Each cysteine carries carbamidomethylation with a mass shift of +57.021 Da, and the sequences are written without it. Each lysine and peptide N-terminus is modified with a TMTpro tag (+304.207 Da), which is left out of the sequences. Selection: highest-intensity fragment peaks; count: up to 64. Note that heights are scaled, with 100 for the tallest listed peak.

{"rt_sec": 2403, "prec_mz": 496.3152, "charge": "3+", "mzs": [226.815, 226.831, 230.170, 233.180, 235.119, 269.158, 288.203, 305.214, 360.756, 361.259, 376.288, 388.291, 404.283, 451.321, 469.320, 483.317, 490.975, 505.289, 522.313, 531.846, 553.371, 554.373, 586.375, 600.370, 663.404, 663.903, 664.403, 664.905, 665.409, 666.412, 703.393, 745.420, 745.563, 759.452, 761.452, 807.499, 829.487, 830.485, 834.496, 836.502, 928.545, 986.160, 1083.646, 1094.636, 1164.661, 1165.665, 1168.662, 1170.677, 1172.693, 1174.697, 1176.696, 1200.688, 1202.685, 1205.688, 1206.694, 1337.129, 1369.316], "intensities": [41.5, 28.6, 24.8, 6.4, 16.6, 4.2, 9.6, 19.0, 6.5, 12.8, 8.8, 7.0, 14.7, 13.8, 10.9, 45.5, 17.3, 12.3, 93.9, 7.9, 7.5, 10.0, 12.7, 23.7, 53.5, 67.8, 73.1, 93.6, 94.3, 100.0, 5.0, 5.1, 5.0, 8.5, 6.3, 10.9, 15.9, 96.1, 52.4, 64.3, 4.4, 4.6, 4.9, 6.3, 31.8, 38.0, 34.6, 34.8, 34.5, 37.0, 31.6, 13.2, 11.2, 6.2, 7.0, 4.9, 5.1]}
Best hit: VKEPHLR (confidence 0.85); other (confidence 0.15)
PTMs: only the fixed ones; Chemical formula: C55[13C]14H117N15[15N]4O16; Monoisotopic mass: 1485.9277 Da; Share of listed intensity explained: 16%; Measured neutral mass: 1485.924 Da; Residues the ladder does not order: K2-E3, L6-R7
Explained peaks: 288.203 = y2, 522.313 = y4, 1083.646 = y6, 404.283 = b1, 483.317 = b3++, 531.846 = b4++, 600.370 = b5++, 505.289 = y4-NH3, 376.288 = a1, 305.214 = tag ion

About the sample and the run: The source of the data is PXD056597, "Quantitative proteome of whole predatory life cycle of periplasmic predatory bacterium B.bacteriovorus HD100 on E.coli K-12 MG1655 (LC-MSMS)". Species of origin: Bdellovibrio bacteriovorus HD100. The sample: strain: HD100 and K-12 MG1655; material: cell pellet; genotype: wild type; medium: Ca/HEPES buffer. The digesting enzyme was trypsin. Acquisition was done on Orbitrap Fusion Lumos.